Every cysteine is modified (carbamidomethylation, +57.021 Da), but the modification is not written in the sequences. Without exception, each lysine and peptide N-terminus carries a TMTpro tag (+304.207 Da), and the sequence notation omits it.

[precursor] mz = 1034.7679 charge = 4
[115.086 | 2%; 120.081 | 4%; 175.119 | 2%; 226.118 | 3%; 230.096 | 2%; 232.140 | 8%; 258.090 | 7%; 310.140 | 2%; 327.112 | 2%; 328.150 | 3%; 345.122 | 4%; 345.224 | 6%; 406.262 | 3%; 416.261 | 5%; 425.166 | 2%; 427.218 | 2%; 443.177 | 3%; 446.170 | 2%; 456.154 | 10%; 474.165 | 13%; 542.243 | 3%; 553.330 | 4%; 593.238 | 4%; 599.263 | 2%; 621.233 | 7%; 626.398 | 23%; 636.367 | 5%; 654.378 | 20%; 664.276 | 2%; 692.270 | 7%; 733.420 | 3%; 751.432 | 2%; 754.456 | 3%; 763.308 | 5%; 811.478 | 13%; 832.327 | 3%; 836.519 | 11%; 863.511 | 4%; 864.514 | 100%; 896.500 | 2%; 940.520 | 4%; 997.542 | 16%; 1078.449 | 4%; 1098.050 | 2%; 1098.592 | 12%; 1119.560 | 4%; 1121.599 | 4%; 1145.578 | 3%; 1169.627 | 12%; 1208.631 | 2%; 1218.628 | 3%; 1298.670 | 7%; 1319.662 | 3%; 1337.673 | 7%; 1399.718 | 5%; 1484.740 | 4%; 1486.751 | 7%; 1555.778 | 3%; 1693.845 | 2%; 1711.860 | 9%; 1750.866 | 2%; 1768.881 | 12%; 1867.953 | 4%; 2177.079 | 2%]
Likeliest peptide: TFTPIPCSEFAASIDPTEVGPQSTEATGEGQPLALGR (very high, 99%)
Elemental formula: C174[13C]7H284N44[15N]2O62S; Bond coverage: 28 of 36; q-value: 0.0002; Residues the ladder does not order: P6-C7, A12-D15, P16-E18, P21-Q22, P32-L33
Fragment ions: b5 = 864.51; y6 = 626.40; b3 = 654.38; y10 = 997.54; y8 = 811.48; int. PCSE = 474.17; y18 = 1768.88; y12 = 1169.63; y11 = 1098.59; a5 = 836.52; y17 = 1711.86; y2 = 232.14; int. PCSEFA = 692.27; b9 = 1337.67; y15 = 1486.75; int. PCSEF = 621.23; int. PC = 258.09; y13 = 1298.67; y3 = 345.22; y14 = 1399.72; b3-H2O = 636.37; y4 = 416.26; y9 = 940.52; imm F = 120.08; b2 = 553.33; int. PCS = 345.12; y19 = 1867.95; b10 = 1484.74; b7 = 1121.60; int. PTE = 328.15; b11 = 1555.78; b9-H2O = 1319.66; b4-H2O = 733.42; int. DPTE = 443.18; int. PQ = 226.12; b1 = 406.26; y7 = 754.46; y18-H2O = 1750.87; b4 = 751.43; int. IDPT = 427.22; int. PTE-H2O = 310.14; b8 = 1208.63; y22(2+) = 1098.05; int. PC-CO = 230.10; y17-H2O = 1693.85; y1 = 175.12; int. PCS-H2O = 327.11; y22-H2O = 2177.08

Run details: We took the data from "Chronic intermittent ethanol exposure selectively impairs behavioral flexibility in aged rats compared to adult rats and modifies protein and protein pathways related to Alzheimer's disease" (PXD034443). The specimen is from Rattus norvegicus. Enzymatic digestion was performed using trypsin. Analysis was carried out on Q Exactive HF.